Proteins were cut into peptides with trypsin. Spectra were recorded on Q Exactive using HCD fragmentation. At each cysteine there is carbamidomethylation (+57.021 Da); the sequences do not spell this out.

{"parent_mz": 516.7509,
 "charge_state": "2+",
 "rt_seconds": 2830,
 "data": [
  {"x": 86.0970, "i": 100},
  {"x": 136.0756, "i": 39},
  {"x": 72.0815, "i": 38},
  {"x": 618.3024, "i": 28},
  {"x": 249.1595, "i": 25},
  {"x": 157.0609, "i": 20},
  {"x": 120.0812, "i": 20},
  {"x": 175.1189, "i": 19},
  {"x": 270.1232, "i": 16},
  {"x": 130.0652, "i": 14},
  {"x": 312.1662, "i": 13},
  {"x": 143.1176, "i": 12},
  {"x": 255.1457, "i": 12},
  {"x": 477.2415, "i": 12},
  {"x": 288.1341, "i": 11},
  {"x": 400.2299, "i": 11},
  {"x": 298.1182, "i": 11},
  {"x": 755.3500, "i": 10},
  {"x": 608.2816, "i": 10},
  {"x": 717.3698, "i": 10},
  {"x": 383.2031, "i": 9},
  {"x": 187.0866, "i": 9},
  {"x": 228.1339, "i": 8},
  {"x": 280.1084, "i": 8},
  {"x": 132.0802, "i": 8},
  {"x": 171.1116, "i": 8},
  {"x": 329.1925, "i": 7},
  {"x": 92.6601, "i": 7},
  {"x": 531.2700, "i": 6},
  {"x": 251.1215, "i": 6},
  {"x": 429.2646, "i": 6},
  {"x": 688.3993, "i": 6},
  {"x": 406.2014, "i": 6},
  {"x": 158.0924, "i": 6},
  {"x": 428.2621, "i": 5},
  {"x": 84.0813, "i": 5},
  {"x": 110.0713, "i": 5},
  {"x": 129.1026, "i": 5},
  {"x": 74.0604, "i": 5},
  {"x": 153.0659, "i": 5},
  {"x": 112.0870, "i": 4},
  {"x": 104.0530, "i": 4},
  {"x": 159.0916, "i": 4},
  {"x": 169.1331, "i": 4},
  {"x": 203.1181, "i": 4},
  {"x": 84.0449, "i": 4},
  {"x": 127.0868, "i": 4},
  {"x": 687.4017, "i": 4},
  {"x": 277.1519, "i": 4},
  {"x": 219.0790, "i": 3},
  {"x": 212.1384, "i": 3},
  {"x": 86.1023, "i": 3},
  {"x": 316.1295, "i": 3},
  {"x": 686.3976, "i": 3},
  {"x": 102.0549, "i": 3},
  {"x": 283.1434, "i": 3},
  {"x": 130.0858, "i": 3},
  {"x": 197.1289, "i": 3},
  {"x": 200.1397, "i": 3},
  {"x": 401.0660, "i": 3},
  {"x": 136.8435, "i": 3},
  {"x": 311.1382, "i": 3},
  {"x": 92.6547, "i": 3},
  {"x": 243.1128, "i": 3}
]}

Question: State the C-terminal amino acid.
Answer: Arginine, R.

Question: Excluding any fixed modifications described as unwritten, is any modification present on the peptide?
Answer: No reportable modification.

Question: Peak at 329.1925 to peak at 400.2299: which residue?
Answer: The two peaks differ by 71.0374; this matches alanine (A), residue mass 71.0371.

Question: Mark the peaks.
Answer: {"175.1189": "y1", "329.1925": "y3", "400.2299": "y4", "531.2700": "y5", "618.3024": "y6", "717.3698": "y7", "316.1295": "b2", "158.0924": "y1-NH3", "255.1457": "y2-NH3", "312.1662": "y3-NH3", "383.2031": "y4-NH3", "298.1182": "b2-H2O", "102.0549": "a1", "288.1341": "a2", "72.0815": "immonium V", "84.0449": "immonium E-H2O", "104.0530": "immonium M", "112.0870": "immonium R-NH3", "159.0916": "immonium W"}

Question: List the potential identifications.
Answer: {"EWVSMAGPR": 0.99}
Probably mixed in: IYFMAGSSR [z=2] - b2 277.1519, y4 406.2014, y5 477.2415, y6 608.2816, y7 755.3500